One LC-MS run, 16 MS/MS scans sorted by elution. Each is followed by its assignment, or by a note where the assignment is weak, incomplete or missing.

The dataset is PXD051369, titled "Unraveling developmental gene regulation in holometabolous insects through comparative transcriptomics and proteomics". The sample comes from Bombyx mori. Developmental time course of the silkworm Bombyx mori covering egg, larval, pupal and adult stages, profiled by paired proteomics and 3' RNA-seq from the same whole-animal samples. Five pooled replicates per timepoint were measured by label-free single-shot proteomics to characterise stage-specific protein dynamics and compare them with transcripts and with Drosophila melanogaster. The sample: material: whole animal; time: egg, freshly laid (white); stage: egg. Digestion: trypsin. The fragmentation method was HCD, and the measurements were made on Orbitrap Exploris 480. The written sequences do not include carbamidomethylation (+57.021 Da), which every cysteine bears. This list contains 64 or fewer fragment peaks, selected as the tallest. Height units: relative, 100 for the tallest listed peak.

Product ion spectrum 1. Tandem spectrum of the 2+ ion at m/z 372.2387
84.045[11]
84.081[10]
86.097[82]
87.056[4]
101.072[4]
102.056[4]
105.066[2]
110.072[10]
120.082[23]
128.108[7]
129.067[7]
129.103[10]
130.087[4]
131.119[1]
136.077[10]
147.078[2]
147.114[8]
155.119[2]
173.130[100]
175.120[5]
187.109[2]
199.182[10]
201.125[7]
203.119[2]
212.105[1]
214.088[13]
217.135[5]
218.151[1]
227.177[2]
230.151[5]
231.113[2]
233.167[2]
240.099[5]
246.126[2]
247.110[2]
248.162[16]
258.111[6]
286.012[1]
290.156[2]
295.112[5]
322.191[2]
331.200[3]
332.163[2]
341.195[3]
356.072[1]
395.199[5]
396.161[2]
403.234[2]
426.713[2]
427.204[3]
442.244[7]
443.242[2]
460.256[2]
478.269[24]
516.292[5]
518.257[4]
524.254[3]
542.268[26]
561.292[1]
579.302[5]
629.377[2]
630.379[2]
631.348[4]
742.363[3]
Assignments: no ion series assigned
Top candidate: unassigned

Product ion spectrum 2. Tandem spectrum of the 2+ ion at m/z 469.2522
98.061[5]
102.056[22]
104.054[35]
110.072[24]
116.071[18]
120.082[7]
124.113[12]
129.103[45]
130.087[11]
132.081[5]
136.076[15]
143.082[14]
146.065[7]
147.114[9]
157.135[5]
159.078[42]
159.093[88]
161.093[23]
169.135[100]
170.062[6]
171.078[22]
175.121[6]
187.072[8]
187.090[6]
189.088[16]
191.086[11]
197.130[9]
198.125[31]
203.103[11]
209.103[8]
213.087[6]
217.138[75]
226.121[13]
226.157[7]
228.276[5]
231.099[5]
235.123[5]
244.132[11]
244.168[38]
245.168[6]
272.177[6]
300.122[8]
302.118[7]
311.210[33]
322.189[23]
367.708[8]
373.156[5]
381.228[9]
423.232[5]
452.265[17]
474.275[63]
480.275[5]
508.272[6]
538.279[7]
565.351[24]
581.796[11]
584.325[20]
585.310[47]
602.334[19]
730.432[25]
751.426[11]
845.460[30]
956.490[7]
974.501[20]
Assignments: 147.114 (y1); 244.168 (y2); 381.228 (y3); 452.265 (y4); 565.351 (y5); 751.426 (y6); 187.072 (b2); 373.156 (b3); 129.103 (y1-H2O); 130.087 (y1-NH3); 226.157 (y2-H2O); 367.708 (y6-NH3++); 159.078 (a2); 322.189 (LAH internal); 508.272 (WLAH internal); 110.072 (Imm-H); 159.093 (Imm-W)
Top candidate: DAWLAHPK, 95%
Modifications: none
Chemical formula: C44H64N12O11
Protein's organism: Bombyx mori
Residues the ladder does not order: D1-A2

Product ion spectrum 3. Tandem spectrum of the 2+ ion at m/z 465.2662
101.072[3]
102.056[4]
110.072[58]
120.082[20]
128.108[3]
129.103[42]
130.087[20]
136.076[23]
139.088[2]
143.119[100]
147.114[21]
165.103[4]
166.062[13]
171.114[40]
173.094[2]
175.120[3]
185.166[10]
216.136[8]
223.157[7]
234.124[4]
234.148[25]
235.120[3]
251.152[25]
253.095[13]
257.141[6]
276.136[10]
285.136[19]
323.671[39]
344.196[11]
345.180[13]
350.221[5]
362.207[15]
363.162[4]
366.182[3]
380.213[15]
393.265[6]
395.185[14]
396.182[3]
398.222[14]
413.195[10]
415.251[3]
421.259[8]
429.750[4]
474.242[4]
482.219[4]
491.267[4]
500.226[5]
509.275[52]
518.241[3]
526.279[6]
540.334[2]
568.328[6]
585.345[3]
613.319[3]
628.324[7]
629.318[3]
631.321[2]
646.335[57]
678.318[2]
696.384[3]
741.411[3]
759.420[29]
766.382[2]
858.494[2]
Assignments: 147.114 (y1); 234.148 (y2); 362.207 (y3); 509.275 (y4); 646.335 (y5); 323.671 (y5++); 759.420 (y6); 380.213 (y6++); 858.494 (y7); 429.750 (y7++); 171.114 (b2); 421.259 (b4); 568.328 (b5); 696.384 (b6); 129.103 (y1-H2O); 130.087 (y1-NH3); 216.136 (y2-H2O); 344.196 (y3-H2O); 345.180 (y3-NH3); 491.267 (y4-H2O); 628.324 (y5-H2O); 741.411 (y6-H2O); 143.119 (a2); 393.265 (a4); 540.334 (a5); 223.157 (IH-CO internal); 251.152 (IH internal); 257.141 (HF-CO internal); 276.136 (FQ internal); 285.136 (HF internal); 350.221 (VIH internal); 398.222 (IHF internal); 413.195 (HFQ internal); 500.226 (HFQS internal); 526.279 (IHFQ internal); 101.072 (Imm-Q); 110.072 (Imm-H); 120.082 (Imm-F)
Top candidate: AVIHFQSK, 99%
Modifications: none
Chemical formula: C43H68N12O11
Residues the ladder does not order: none

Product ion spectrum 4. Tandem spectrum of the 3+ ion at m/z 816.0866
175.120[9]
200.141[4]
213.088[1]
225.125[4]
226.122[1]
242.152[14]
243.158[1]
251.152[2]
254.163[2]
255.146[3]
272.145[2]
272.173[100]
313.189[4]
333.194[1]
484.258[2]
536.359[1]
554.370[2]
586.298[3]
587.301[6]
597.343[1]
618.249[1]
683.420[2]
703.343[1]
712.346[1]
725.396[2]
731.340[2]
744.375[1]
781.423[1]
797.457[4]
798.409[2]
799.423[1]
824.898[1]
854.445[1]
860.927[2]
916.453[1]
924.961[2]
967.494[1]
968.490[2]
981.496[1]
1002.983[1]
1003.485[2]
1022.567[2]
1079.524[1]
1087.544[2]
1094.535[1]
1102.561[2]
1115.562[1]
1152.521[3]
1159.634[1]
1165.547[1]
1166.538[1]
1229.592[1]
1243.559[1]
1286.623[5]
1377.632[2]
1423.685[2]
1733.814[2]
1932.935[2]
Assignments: 175.120 (y1); 272.173 (y2); 484.258 (y4); 597.343 (y5); 725.396 (y6); 854.445 (y7); 968.490 (y8); 1115.562 (y9); 1229.592 (y10); 1286.623 (y11); 1423.685 (y12); 712.346 (y12++); 824.898 (y14++); 1002.983 (y17++); 1102.561 (y19++); 242.152 (b2); 313.189 (b3); 554.370 (b5); 683.420 (b6); 797.457 (b7); 1022.567 (b9); 1159.634 (b10); 860.927 (b15++); 924.961 (b16++); 981.496 (b17++); 1087.544 (b19++); 254.163 (y2-H2O); 255.146 (y2-NH3); 703.343 (y12-H2O++); 225.125 (b2-NH3); 536.359 (b5-H2O); 916.453 (b16-NH3++); 200.141 (AK internal); 213.088 (PD internal); 226.122 (PQ internal); 1003.485 (y17++ isotope)
Top candidate: LQAKLENPQHGNFNEQLPDPR at M+1, 99%
Modifications: none
Chemical formula: C106H165N33O34
Residues the ladder does not order: L1-Q2, P8-Q9, P18-D19

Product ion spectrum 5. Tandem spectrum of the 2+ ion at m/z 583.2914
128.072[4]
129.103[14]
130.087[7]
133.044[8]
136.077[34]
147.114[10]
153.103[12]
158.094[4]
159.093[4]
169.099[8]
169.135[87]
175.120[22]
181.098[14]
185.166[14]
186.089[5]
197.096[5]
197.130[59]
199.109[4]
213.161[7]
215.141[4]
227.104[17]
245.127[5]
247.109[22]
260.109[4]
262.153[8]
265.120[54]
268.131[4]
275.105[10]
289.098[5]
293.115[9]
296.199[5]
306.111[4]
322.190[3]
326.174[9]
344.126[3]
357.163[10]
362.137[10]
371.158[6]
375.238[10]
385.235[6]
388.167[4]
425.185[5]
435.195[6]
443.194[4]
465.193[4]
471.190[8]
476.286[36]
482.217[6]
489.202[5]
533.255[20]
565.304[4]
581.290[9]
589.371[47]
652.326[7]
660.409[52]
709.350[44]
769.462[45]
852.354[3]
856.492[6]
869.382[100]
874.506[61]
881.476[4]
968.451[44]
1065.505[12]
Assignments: 175.120 (y1); 322.190 (y2); 482.217 (y3); 581.290 (y4); 652.326 (y5); 709.350 (y6); 869.382 (y7); 435.195 (y7++); 968.451 (y8); 1065.505 (y9); 533.255 (y9++); 197.130 (b2); 296.199 (b3); 158.094 (y1-NH3); 465.193 (y3-NH3); 852.354 (y7-NH3); 169.135 (a2); 260.109 (VC internal); 289.098 (CGA internal); 357.163 (PVC internal); 388.167 (VCGA internal); 133.044 (Imm-C(cam))
Top candidate: VPVCGAVCFR at M+1, 99%
Modifications: only the fixed ones
Chemical formula: C50H81N15O13S2
Protein's organism: Bombyx mori
Residues the ladder does not order: none

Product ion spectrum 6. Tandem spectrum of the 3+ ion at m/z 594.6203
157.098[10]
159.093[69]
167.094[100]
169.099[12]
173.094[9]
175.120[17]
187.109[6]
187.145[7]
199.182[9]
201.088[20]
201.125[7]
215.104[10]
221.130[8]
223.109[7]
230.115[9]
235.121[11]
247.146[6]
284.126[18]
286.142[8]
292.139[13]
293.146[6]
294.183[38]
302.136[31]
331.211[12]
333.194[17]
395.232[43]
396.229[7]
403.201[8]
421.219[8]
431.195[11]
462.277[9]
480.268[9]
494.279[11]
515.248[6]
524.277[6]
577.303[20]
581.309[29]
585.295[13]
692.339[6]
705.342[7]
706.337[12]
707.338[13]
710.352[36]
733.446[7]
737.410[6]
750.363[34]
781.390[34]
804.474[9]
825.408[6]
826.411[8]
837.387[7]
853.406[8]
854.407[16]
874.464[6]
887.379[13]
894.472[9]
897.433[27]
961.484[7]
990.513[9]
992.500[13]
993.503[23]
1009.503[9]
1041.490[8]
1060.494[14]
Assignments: 175.120 (y1); 331.211 (y3); 494.279 (y4); 581.309 (y5); 710.352 (y6); 781.390 (y7); 894.472 (y8); 1009.503 (y9); 215.104 (b2); 286.142 (b3); 515.248 (b5); 887.379 (b8); 692.339 (y6-H2O); 187.109 (a2)
Top candidate: VDATQEQDLAESYGVR at M+1, 99%
Modifications: none
Chemical formula: C74H117N21O30
Protein's organism: Bombyx mori
Residues the ladder does not order: V1-D2, T4-Q5, E6-Q7, G14-V15

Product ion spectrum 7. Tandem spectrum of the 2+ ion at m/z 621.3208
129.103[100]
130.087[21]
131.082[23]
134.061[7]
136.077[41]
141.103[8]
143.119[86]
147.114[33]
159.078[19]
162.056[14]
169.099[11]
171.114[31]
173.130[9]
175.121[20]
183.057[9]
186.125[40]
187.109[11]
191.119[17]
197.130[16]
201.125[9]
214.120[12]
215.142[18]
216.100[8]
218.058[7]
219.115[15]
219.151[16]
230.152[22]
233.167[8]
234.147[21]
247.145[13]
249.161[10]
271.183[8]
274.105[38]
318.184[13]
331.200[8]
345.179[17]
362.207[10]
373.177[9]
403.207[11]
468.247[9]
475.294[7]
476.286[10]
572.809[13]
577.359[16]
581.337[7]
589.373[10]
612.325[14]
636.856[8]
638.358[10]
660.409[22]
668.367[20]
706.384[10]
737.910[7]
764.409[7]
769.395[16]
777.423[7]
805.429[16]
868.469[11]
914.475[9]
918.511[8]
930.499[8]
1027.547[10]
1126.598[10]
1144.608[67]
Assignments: 147.114 (y1); 234.147 (y2); 362.207 (y3); 475.294 (y4); 638.358 (y5); 769.395 (y6); 868.469 (y7); 159.078 (b2); 274.105 (b3); 373.177 (b4); 129.103 (y1-H2O); 130.087 (y1-NH3); 345.179 (y3-NH3); 131.082 (a2); 136.077 (Imm-Y)
Top candidate: SADVVMYIQSK at M+1, 99%
Modifications: none
Chemical formula: C54H89N13O18S
Protein's organism: Bombyx mori
Residues the ladder does not order: S1-A2

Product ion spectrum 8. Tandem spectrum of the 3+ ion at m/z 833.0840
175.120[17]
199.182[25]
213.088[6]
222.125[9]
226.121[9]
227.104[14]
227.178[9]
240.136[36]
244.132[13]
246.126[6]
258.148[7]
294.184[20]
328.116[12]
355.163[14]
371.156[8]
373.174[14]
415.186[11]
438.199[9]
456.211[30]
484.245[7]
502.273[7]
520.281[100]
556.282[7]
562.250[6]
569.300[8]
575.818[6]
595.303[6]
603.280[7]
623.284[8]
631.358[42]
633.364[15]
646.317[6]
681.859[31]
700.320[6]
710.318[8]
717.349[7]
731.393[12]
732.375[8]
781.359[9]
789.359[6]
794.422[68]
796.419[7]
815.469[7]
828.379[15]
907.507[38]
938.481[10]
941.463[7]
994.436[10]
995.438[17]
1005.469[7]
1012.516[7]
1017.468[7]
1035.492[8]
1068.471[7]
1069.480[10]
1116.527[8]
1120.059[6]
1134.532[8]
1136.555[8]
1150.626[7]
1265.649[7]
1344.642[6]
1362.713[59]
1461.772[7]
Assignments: 175.120 (y1); 631.358 (y6); 794.422 (y7); 907.507 (y8); 1150.626 (y10); 575.818 (y10++); 1265.649 (y11); 1362.713 (y12); 681.859 (y12++); 1461.772 (y13); 731.393 (y13++); 938.481 (y17++); 1120.059 (y20++); 258.148 (b2); 373.174 (b3); 1134.532 (b10); 240.136 (b2-H2O); 355.163 (b3-H2O); 456.211 (b4-H2O); 603.280 (b5-H2O); 1017.468 (b9-H2O); 1116.527 (b10-H2O); 213.088 (PD internal); 244.132 (KD internal); 328.116 (PDD internal); 415.186 (GELD internal); 520.281 (DKLY internal); 569.300 (PDDKL internal)
Top candidate: EKDTFGELDVPDDKLYGAQTVR at M+1, 99%
Modifications: none
Chemical formula: C109H170N28O39
Residues the ladder does not order: E1-K2, T4-F5, G6-D9, D13-K14, G17-V21

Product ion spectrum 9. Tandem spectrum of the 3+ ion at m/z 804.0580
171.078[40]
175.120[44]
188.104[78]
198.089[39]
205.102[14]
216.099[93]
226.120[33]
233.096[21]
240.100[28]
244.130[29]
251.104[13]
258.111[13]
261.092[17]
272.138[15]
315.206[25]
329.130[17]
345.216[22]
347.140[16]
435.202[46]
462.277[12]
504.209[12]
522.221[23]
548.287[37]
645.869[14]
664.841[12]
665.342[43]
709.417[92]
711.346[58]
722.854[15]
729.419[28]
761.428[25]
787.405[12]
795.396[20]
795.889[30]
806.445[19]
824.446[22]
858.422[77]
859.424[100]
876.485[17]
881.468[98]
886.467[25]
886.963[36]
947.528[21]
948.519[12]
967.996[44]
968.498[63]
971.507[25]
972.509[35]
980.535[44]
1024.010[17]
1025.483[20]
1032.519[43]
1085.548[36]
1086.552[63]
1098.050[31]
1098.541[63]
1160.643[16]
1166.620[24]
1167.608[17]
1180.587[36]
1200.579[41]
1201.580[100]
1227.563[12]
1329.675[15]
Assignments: 175.120 (y1); 709.417 (y6); 806.445 (y13++); 886.467 (y14++); 967.996 (y15++); 1032.519 (y16++); 1098.050 (y17++); 216.099 (b2); 347.140 (b3); 1024.010 (y16-NH3++); 198.089 (b2-H2O); 329.130 (b3-H2O); 188.104 (a2); 886.963 (y14++ isotope); 968.498 (y15++ isotope)
Top candidate: NTMEYCYK(+42.01)LWVGNGQHIVR, 35%; alternatively another sequence or form, 65%

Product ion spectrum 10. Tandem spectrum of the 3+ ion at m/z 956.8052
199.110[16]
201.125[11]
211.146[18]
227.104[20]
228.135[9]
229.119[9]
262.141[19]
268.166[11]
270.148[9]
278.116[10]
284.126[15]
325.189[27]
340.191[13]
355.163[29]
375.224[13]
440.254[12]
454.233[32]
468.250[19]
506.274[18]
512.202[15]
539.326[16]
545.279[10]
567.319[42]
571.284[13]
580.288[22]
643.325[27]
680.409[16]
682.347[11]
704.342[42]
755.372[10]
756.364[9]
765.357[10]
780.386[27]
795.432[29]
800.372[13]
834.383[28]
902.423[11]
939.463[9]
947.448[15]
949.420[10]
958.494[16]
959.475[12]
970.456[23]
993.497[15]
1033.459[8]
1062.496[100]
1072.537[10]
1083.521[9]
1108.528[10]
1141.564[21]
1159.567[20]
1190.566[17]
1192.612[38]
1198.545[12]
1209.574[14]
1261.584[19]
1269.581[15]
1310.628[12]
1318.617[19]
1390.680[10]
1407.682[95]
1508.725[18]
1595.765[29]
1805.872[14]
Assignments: 262.141 (y2); 375.224 (y3); 506.274 (y4); 643.325 (y5); 780.386 (y6); 993.497 (y8); 1108.528 (y9); 1209.574 (y10); 1310.628 (y11); 1407.682 (y12); 704.342 (y12++); 1508.725 (y13); 1595.765 (y14); 211.146 (b2); 340.191 (b3); 468.250 (b5); 567.319 (b6); 680.409 (b7); 795.432 (b8); 958.494 (b9); 1072.537 (b10); 1159.567 (b11); 1141.564 (b11-H2O); 440.254 (a5); 539.326 (a6); 199.110 (TP internal); 201.125 (SL internal); 227.104 (PE internal); 228.135 (GAV internal); 229.119 (ID internal); 278.116 (YN internal); 284.126 (PEG internal); 355.163 (PEGA internal); 454.233 (PEGAV internal)
Top candidate: LPEGAVIDYNSLSTPTTDNVHHMLDK at M+1, 90%; alternatively PLEGAVIDYNSLSTPTTDNVHHMLDK at M+1, 5%
The peaks leave doubt about the order of one residue pair.
Modifications: none
Chemical formula: C124H195N33O43S
Residues the ladder does not order: L1-P2, G4-A5, N19-V20, D25-K26

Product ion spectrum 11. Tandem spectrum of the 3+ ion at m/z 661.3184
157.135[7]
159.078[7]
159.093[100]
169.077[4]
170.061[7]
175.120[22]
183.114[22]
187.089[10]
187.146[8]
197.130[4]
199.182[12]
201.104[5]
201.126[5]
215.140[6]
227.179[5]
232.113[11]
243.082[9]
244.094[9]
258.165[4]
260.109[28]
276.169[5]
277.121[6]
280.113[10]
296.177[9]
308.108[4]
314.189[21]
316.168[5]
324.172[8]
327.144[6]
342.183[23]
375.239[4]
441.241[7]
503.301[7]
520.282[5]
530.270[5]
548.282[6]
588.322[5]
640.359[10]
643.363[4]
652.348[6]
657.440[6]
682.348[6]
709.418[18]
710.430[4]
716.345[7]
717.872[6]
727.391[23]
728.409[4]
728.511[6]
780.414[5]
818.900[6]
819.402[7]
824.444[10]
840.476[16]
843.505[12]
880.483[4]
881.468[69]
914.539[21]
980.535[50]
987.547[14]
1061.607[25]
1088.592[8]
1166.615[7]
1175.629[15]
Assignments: 175.120 (y1); 276.169 (y2); 375.239 (y3); 503.301 (y4); 640.359 (y5); 727.391 (y6); 840.476 (y7); 987.547 (y8); 1088.592 (y9); 1175.629 (y10); 588.322 (y10++); 682.348 (y12++); 717.872 (y13++); 818.900 (y15++); 159.078 (b2); 327.144 (b3-H2O); 244.094 (DAG internal); 260.109 (AGM internal); 159.093 (Imm-W); 819.402 (y15++ isotope)
Top candidate: GTWSDAGMSTFLSHQVTR at M+1, 99%
Modifications: none
Chemical formula: C85H129N25O28S
Residues the ladder does not order: G1-T2, S4-D5, G7-M8

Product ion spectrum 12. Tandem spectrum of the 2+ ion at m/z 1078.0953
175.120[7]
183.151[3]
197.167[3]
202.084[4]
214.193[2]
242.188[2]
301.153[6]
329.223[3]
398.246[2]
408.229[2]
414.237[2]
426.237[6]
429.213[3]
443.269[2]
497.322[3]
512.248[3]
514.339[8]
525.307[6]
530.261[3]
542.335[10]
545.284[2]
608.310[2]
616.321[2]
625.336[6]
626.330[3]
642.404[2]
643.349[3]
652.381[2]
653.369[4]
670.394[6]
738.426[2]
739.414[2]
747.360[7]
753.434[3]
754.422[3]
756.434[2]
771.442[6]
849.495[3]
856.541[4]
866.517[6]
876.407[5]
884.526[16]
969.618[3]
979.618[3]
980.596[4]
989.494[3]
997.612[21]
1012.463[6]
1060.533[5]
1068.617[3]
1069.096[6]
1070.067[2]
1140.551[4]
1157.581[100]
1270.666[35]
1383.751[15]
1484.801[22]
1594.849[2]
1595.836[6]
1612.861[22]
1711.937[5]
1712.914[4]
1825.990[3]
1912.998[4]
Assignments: 175.120 (y1); 545.284 (y4); 616.321 (y5); 747.360 (y6); 876.407 (y7); 989.494 (y8); 1060.533 (y9); 1157.581 (y10); 1270.666 (y11); 1383.751 (y12); 1484.801 (y13); 1612.861 (y14); 1711.937 (y15); 1825.990 (y16); 1912.998 (y17); 242.188 (b2); 329.223 (b3); 443.269 (b4); 542.335 (b5); 670.394 (b6); 771.442 (b7); 884.526 (b8); 997.612 (b9); 1140.551 (y10-NH3); 1594.849 (y14-H2O); 1595.836 (y14-NH3); 426.237 (b4-NH3); 525.307 (b5-NH3); 652.381 (b6-H2O); 653.369 (b6-NH3); 753.434 (b7-H2O); 754.422 (b7-NH3); 866.517 (b8-H2O); 980.596 (b9-NH3); 214.193 (a2); 514.339 (a5); 969.618 (a9); 202.084 (SN internal); 301.153 (SNV internal); 414.237 (ISNV internal); 429.213 (SNVQ internal)
Top candidate: KISNVQTIIPALEMANQQR at M+1, 99%
Modifications: none
Chemical formula: C92H160N28O29S
Protein's organism: Bombyx mori
Residues the ladder does not order: K1-I2, N16-Q18

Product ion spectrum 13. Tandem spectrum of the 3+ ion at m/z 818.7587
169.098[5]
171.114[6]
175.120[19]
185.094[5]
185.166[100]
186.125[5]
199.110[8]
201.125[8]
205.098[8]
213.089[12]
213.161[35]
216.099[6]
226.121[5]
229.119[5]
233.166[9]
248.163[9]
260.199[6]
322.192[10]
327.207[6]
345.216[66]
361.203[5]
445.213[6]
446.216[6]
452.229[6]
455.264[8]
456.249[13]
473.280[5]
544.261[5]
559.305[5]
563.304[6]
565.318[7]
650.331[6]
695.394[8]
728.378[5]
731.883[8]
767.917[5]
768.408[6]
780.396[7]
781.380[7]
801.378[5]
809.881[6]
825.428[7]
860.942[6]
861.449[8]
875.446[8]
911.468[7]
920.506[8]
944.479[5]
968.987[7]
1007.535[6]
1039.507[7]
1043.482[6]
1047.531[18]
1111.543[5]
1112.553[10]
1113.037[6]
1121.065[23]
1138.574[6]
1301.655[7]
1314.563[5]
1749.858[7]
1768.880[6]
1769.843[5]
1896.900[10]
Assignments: 248.163 (y2); 345.216 (y3); 473.280 (y4); 767.917 (y12++); 825.428 (y13++); 860.942 (y14++); 911.468 (y15++); 1047.531 (y18++); 1121.065 (y19++); 213.161 (b2); 327.207 (y3-H2O); 455.264 (y4-H2O); 456.249 (y4-NH3); 1112.553 (y19-NH3++); 185.166 (a2); 171.114 (PT-CO internal); 199.110 (PT internal); 205.098 (FG internal); 216.099 (TN internal); 226.121 (QP internal); 861.449 (y14++ isotope)
Top candidate: VIFGTNTADTTREQWFLQPTK at M+1, 90%
Modifications: none
Chemical formula: C111H169N29O34
Protein's organism: Bombyx mori
Residues the ladder does not order: V1-I2, G4-N6, T10-L17, T20-K21

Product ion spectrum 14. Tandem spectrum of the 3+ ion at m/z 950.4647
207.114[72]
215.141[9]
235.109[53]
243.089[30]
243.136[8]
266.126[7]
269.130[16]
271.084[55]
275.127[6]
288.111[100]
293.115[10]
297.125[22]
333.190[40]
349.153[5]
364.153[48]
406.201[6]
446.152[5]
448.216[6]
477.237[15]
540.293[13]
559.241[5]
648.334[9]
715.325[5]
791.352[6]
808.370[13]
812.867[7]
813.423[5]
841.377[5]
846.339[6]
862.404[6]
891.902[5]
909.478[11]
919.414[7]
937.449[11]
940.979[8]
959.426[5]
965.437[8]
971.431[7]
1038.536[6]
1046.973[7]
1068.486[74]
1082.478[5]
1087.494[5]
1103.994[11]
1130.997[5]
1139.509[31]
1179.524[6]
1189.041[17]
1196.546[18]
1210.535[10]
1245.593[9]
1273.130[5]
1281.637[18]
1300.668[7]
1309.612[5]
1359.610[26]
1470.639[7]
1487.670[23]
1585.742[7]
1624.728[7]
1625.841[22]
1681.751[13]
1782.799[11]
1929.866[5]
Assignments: 540.293 (y4); 1038.536 (y8); 1300.668 (y10); 1625.841 (y13); 813.423 (y13++); 266.126 (b2); 846.339 (b7); 959.426 (b8); 1087.494 (b9)
Top candidate: QHSQDDIIQHPLDYVEQQIHQQK + a sodium ion in place of a proton (+21.982 Da) (site open), 40%; alternatively another sequence or form, 60%

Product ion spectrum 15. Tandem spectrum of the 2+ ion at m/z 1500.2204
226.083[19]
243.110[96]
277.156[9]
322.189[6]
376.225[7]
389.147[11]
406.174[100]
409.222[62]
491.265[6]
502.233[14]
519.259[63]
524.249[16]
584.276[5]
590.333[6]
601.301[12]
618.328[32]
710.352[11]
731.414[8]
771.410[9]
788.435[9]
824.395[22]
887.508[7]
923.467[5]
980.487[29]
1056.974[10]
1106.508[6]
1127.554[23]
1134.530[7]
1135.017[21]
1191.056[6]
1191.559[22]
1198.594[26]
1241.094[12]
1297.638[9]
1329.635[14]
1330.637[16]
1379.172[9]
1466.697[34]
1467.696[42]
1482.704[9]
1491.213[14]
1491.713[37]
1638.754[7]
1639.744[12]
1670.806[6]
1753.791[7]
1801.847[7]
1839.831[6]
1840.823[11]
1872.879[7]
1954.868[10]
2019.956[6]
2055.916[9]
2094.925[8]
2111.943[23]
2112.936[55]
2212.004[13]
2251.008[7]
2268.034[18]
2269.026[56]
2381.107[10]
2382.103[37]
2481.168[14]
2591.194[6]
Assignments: 322.189 (y2); 409.222 (y3); 524.249 (y4); 710.352 (y6); 824.395 (y7); 923.467 (y8); 980.487 (y9); 1127.554 (y10); 1198.594 (y11); 1329.635 (y12); 1466.697 (y13); 1638.754 (y15); 1954.868 (y17); 1670.806 (b15); 1801.847 (b16); 1872.879 (b17); 2019.956 (b18); 2591.194 (b24); 1330.637 (b25-H2O++); 1491.213 (precursor-H2O++); 1491.713 (precursor-NH3++); 376.225 (YLV internal); 1467.696 (y13 isotope); 1639.744 (y15 isotope)
Top candidate: QYLVLGVGTNW(+15.99)NGDHMAFGVNSVDSFR, 98%
Modifications: oxidation on W11
Chemical formula: C133H195N37O41S
Residues the ladder does not order: Q1-N10, W11-N12, G13-D14, S22-V23, F26-R27

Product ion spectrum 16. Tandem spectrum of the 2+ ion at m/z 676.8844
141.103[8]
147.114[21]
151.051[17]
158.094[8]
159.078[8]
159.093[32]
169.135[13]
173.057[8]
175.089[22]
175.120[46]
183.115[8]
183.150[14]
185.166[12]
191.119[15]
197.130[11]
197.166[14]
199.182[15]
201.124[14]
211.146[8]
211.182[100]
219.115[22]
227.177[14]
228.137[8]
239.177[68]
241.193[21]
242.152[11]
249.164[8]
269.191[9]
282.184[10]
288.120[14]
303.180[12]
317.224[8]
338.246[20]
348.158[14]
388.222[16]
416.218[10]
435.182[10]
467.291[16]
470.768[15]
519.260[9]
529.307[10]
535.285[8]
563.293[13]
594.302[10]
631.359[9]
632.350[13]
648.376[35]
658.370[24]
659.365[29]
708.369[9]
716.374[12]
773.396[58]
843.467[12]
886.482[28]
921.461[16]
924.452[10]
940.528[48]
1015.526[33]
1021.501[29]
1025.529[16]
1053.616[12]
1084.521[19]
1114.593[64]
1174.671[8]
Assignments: 175.120 (y1); 303.180 (y2); 716.374 (y6); 773.396 (y7); 886.482 (y8); 1015.526 (y9); 1114.593 (y10); 239.177 (b2); 338.246 (b3); 467.291 (b4); 158.094 (y1-NH3); 211.182 (a2); 228.137 (IGG internal)
Top candidate: (+26.02)-VIVEIGGQVEQR, 80%; alternatively another sequence or form, 20%